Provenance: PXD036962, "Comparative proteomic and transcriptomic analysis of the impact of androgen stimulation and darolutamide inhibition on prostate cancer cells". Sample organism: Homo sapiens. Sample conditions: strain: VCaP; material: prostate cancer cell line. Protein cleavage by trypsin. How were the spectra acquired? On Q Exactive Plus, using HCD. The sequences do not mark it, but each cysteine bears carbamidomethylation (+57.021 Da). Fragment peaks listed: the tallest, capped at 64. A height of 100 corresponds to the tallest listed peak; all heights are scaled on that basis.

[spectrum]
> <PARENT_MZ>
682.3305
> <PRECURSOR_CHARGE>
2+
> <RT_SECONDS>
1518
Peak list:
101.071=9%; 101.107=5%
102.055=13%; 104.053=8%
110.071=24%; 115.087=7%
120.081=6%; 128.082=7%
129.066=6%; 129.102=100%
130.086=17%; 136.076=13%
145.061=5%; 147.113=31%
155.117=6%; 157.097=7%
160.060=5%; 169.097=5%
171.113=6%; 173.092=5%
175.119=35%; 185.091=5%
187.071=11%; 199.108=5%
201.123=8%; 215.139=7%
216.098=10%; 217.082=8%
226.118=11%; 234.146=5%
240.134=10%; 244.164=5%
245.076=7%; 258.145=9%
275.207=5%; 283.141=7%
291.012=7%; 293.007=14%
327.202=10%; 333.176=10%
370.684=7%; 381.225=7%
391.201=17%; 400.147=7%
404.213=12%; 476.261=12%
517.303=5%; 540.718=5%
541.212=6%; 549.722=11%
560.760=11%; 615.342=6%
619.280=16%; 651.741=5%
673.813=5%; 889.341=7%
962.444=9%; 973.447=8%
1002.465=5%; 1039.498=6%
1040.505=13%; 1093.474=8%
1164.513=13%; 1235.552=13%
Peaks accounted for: y1-18 (129.102) | y1 (147.113) | y1-17 (130.086) | imm. E (102.055) | y11 (1164.513) | y12 (1235.552) | y4 (404.213) | y3 (333.176) | y2-18 (258.145) | y9 (962.444) | imm. M (104.053) | y10 (1093.474) | a1 (101.107) | parent-17^2 (673.813) | y5 (517.303)
Rank 1: KAAMDNSEIAGEK
Chance of being right: 99%
Modifications: none; Chemical formula: C55H94N16O22S; Monoisotopic mass: 1362.6449 Da; Mass error: +1.1 ppm; Cleavages seen: 8 of 12; Source protein: MICOS complex subunit MIC60 (IMMT, Q16891); Protein positions: 257-269; Taxon: Homo sapiens; Observed mass: 1362.646 Da; Residues the ladder does not order: D5-E8, G11-E12